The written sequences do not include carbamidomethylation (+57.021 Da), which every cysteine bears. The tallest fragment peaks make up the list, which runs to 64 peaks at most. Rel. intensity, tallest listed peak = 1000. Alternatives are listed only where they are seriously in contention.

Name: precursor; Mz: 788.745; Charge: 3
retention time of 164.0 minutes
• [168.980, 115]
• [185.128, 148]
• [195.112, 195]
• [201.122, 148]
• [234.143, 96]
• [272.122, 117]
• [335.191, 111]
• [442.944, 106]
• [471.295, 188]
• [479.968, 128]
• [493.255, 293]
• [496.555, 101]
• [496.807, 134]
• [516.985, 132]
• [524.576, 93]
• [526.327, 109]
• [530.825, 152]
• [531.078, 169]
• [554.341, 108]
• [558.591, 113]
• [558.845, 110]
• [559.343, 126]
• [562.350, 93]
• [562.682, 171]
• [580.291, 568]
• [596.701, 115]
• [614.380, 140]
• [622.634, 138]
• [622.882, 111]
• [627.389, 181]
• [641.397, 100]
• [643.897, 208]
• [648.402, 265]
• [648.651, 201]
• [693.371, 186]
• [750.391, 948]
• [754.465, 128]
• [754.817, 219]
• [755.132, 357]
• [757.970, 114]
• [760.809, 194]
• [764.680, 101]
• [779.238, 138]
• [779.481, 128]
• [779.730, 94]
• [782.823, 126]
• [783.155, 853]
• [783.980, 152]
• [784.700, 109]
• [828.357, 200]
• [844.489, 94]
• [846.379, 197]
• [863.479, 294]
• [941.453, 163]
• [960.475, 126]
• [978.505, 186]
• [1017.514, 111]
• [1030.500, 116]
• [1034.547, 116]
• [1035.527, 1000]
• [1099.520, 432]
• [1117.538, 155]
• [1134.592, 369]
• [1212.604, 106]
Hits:
* ALGSDLDSSLASLVGN(+0.98)LGISGTTSK | 99%
PTMs: deamidation on N16
Formula: C99H170N26O40
Species: Macaca mulatta
Assigned peaks: y2 234.143, y3 335.191, y5 493.255, y6 580.291, y7 693.371, y8 750.391, y9 863.479, y10 978.505, y11 1035.527, y12 1134.592, b2 185.128, b9 846.379, b11 1030.500, b12 1117.538, y11-H2O 1017.514, b10-H2O 941.453, b12-H2O 1099.520, b13-H2O 1212.604, int SL 201.122, int VGN(+0.98) 272.122

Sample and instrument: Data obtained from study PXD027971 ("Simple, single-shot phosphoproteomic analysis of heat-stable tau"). The study's record names Macaca mulatta and Rattus norvegicus. Sample conditions: material: dorsolateral prefrontal cortex; time: 15.5 years of age; age group: young; extract: heat-stable fraction, total lysate (unenriched). Digest: trypsin. The mass spectrometer used for acquisition was Q Exactive.